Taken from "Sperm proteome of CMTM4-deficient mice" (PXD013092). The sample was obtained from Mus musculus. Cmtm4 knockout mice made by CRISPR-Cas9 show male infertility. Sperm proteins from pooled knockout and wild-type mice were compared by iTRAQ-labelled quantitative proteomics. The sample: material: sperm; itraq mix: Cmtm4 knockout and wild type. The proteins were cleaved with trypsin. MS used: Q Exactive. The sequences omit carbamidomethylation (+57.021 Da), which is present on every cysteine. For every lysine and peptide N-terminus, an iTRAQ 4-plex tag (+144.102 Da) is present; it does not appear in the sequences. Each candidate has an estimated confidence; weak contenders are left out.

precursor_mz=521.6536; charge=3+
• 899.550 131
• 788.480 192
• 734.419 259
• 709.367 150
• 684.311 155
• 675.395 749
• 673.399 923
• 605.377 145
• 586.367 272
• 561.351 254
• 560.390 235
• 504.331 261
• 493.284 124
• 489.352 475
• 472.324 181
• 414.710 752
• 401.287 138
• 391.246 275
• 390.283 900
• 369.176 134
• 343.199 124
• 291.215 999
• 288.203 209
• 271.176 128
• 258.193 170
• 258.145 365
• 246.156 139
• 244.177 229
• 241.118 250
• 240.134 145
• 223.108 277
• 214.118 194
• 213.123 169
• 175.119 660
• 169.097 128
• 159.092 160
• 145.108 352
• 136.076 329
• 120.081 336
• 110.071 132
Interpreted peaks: 291.215 [y1+ +K], 390.283 [y2+ +V], 489.352 [y3+ +V], 560.390 [y4+ +A], 244.177 [b1+ +V], 391.246 [b2+ +F], 504.331 [b3+ +I], 561.351 [b4+ +G], 675.395 [b5+ +N], 788.480 [b6+ +L], 472.324 [y3-NH3+], 120.081 [imm. F], 145.108 [whole tag]
Possible sequences:
1) VFIGNLNTAVVK (prob. 0.99)
Mods: only the fixed ones
Molecular formula: C67[13C]6H123N17[15N]2O18
Calculated mass: 1561.9435 Da
Matched intensity: 45%
Bond coverage: 10 of 11
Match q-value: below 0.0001
Protein: RNA-binding protein Raly (Raly, Q64012)
Protein positions: 23-34
Taxon: Mus musculus
Order taken from the database: N7-T8